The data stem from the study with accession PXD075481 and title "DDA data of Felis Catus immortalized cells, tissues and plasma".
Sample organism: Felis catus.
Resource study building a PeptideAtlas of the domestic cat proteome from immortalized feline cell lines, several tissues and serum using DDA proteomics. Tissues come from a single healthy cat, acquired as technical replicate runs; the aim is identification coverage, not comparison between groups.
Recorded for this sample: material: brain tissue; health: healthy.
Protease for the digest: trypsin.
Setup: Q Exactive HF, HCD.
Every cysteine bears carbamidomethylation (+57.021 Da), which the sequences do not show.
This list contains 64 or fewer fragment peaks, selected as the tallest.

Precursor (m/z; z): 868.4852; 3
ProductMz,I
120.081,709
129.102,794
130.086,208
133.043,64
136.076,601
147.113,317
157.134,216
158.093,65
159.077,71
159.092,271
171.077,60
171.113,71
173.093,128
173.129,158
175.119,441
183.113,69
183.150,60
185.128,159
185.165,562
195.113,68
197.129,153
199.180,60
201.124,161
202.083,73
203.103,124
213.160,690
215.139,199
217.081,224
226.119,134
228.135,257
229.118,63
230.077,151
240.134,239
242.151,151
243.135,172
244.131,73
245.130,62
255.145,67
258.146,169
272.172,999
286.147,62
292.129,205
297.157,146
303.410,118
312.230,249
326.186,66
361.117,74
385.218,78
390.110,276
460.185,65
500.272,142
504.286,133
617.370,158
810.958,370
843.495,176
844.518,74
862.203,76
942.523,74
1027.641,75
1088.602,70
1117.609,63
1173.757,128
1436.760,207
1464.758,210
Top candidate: IEKELETVCNDVLALLDKFLIK (0.60)
Precursor neutral mass: 2602.434 Da
Annotation: 147.11: y1, 1173.76: y10, 243.14: b2, 500.27: b4, 942.52: b8, 129.10: y1-H2O, 130.09: y1-NH3, 215.14: a2, 120.08: imm F, 133.04: imm C(cam)